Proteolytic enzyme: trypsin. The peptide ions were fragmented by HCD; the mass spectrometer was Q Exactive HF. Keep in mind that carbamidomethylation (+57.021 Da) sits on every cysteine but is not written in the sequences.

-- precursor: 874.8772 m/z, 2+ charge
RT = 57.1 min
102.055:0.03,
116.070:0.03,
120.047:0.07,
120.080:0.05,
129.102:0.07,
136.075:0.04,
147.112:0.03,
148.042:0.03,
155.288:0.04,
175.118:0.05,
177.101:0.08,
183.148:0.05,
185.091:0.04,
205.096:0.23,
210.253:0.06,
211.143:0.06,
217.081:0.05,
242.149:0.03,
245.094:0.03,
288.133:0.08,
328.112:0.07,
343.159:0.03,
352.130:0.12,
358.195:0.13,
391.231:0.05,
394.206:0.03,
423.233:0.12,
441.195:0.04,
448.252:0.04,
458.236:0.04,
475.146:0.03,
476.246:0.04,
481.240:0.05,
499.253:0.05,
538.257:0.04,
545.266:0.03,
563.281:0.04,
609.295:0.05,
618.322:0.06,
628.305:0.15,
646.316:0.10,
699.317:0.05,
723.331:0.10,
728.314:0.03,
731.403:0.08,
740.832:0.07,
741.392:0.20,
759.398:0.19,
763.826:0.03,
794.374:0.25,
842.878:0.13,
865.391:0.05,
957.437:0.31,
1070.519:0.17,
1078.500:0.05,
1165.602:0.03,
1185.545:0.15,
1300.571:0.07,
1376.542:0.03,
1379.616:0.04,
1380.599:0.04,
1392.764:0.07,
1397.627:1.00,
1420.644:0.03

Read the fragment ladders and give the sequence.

For precursor m/z 874.8772 and charge 2+: neutral mass 1747.740 Da.

Reading from the C-terminal end, the y series starts at water plus a proton (19.018):
y1 175.118: +156.100 = R
y3 423.233: +248.115 = a gap consistent with F + T
y4 538.257: +115.024 = D
y5 609.295: +71.038 = A
y6 723.331: +114.036 = N
y7 794.374: +71.043 = A
y8 957.437: +163.063 = Y
y9 1070.519: +113.082 = L/I
y10 1185.545: +115.026 = D
y11 1300.571: +115.026 = D
y12 1397.627: +97.056 = P
MH+ - last y ion: 351.12 = a stretch of undetermined residues

The b series is read from the N-terminus and starts from a proton (1.007):
b2 205.096: +204.089 = a gap consistent with F + G
b3 352.130: +147.034 = M(+15.99)

Reading, N- to C-terminus: [gap 204.089]M[+15.9949]PDDLYANAD[gap 248.115]R (unresolved stretches are given as masses). L stands for leucine or isoleucine, which have the same mass.

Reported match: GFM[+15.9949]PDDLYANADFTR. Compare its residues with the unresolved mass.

204.089 = GF (calculated 204.090)
248.115 = FT (calculated 248.116)
Total: 1747.751 Da calculated, 1747.740 Da from the precursor.

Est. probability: 0.99
Matched peaks:
y12 1397.627
y8 957.437
y7 794.374
b2 205.096
y9 1070.519
y10 1185.545
precursor-64^2+ 842.878
y3 423.233
b3 352.130
y6 723.331
a2 177.101
b3-64 288.133
y11 1300.571
internal PDD 328.112
y5 609.295
y12^2+ 699.317
Imm-F 120.080
y1 175.118
y4 538.257
Imm-Y 136.075
internal PDDL 441.195
y12-17 1380.599
y12-18 1379.616
internal M[+15.9949]PDD 475.146
y13-18^2+ 763.826
internal M[+15.9949]P 245.094